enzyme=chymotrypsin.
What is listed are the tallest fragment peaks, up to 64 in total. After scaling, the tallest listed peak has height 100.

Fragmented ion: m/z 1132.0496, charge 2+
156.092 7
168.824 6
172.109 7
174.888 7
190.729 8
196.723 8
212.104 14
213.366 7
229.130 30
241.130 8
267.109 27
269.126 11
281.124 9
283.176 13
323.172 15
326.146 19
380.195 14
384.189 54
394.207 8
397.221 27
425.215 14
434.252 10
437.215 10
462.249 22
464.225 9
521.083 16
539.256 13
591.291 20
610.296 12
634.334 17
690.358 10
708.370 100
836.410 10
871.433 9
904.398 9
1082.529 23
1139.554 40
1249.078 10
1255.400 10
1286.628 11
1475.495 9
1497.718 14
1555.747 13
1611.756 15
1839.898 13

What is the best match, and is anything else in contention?
GGPGGVGGLGGPGGFGPGGYPGGIHEV (high)

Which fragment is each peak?
y(3) = 384.189 | y(7) = 708.370 | y(8) = 871.433 | y(11) = 1082.529 | y(12) = 1139.554 | y(13) = 1286.628 | y(16) = 1497.718 | y(18) = 1611.756 | b(3) = 212.104 | b(4) = 269.126 | b(5) = 326.146 | b(6) = 425.215 | b(8) = 539.256 | b(20) = 1555.747 | y(7)-H2O = 690.358 | b(7)-H2O = 464.225 | b(9)-H2O = 634.334 | a(4) = 241.130 | a(6) = 397.221 | internal HE = 267.109 | internal IHE = 380.195 | internal GIHE = 437.215 | internal PGGIH = 462.249 | internal PGGIHE = 591.291

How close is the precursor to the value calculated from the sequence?
The calculated m/z comes out at 1132.0482, for an error of +1.3 ppm.

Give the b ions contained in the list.
b3, b4, b5, b6, b8 and b20.